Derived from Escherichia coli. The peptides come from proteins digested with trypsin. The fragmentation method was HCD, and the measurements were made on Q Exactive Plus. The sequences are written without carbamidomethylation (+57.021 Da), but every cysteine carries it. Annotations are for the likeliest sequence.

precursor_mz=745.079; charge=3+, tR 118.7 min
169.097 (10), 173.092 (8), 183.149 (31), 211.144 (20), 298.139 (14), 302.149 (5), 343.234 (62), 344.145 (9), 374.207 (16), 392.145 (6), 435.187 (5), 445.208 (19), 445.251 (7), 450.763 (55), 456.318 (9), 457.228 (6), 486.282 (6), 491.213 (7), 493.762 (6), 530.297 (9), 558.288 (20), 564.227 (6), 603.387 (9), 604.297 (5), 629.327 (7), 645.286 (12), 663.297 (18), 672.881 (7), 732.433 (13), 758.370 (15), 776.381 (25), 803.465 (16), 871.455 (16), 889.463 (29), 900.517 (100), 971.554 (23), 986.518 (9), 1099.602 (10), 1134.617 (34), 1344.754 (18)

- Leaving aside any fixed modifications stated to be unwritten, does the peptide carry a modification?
  No modification to report.

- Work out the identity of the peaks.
  343.23: y_3, 456.32: y_4, 603.39: y_5, 732.43: y_6, 803.47: y_7, 900.52: y_8, 450.76: y_8++, 971.55: y_9, 486.28: y_9++, 1134.62: y_10, 1344.75: y_12, 672.88: y_12++, 173.09: b_2, 435.19: b_4, 564.23: b_5, 663.30: b_6, 776.38: b_7, 889.46: b_8, 986.52: b_9, 1099.60: b_10, 302.15: b_3-H2O, 645.29: b_6-H2O, 758.37: b_7-H2O, 871.46: b_8-H2O, 169.10: internal-AP, 183.15: internal-LP-CO, 211.14: internal-LP, 298.14: internal-PAE, 344.15: internal-DEV, 374.21: internal-PIY, 392.15: internal-FDE, 445.21: internal-PAEF, 457.23: internal-DEVI, 491.21: internal-FDEV, 558.29: internal-PAEFI

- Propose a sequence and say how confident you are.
  ATFDEVILPIYAPAEFIPVK [confident]

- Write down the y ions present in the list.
  y3, y4, y5, y6, y7, y8, y9, y10 and y12.

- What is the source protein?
  Acetylornithine/succinyldiaminopimelate aminotransferase (argD, Q8X4S6), residues 11 to 30.